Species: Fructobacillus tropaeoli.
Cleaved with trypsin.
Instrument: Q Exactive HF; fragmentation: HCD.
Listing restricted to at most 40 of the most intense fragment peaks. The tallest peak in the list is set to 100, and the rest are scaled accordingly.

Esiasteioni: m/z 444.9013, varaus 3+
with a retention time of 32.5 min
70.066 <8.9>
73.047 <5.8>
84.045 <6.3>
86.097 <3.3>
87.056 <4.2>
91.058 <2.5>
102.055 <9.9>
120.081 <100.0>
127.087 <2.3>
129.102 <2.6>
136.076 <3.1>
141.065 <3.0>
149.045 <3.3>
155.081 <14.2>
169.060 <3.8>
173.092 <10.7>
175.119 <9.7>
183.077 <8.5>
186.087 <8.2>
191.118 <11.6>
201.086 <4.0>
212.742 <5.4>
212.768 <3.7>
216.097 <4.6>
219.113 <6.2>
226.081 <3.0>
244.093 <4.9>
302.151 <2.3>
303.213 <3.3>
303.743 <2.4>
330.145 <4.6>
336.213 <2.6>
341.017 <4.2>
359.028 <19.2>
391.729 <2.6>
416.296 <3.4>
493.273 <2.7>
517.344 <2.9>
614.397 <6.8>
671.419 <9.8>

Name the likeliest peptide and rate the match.
EAFANEGPTLKR
Estimated confidence: firm

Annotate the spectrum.
immonium P = 70.07, immonium E-H2O = 84.05, immonium L/I = 86.10, immonium N = 87.06, a1+ = 102.06, immonium F = 120.08, int GP-CO = 127.09, int GP = 155.08, a2+ = 173.09, y1+ = 175.12, b2-H2O+ = 183.08, int AN = 186.09, int AF-CO = 191.12, b2+ = 201.09, int NE-CO = 216.10, int AF = 219.11, int NE-H2O = 226.08, int NE = 244.09, y2+ = 303.21, b3-H2O+ = 330.15, y6++ = 336.21, y7-H2O++ = 391.73, y3+ = 416.30, y9++ = 493.27, y4+ = 517.34, y5+ = 614.40, y6+ = 671.42

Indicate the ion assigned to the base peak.
The peak at m/z 120.081 is immonium F: the immonium ion of phenylalanine.